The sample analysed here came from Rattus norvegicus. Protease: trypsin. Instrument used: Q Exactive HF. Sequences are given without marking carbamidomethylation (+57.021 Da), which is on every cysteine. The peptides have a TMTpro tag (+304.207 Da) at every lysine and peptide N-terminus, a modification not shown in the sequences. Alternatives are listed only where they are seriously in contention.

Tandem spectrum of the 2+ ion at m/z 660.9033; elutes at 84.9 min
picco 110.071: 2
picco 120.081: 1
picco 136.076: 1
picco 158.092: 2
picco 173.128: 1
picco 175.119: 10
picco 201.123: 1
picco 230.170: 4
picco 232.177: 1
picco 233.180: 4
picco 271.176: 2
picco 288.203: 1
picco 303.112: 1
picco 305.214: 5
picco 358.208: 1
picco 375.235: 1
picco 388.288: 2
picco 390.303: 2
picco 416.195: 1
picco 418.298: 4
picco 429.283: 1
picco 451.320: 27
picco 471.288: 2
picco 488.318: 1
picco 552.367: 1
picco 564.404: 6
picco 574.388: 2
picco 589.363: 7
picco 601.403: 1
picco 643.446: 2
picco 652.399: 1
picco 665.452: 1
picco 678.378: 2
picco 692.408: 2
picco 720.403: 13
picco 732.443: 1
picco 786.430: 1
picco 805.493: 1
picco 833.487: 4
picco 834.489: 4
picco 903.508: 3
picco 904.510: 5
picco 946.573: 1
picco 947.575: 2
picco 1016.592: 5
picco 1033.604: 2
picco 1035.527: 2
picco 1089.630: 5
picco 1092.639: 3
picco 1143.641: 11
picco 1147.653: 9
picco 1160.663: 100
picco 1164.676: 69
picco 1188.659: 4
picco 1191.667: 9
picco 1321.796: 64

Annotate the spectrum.
ion	m/z
y1	175.12
y2	288.20
y3	375.24
y4	488.32
y5	601.40
y6	732.44
y8	903.51
b1	418.30
b3	589.36
b4	720.40
b5	833.49
b6	946.57
b7	1033.60
y1-NH3	158.09
y2-NH3	271.18
y3-NH3	358.21
y4-NH3	471.29
a1	390.30
a4	692.41
a5	805.49
intact tag	305.21
b5 M+1	834.49

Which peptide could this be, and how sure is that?
LGNMILSLR
Confidence in the match: 0.99

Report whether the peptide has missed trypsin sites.
No missed sites.

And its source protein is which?
Ganglioside-induced differentiation-associated protein 1 (Gdap1, D4A5X7), residues 408 to 416.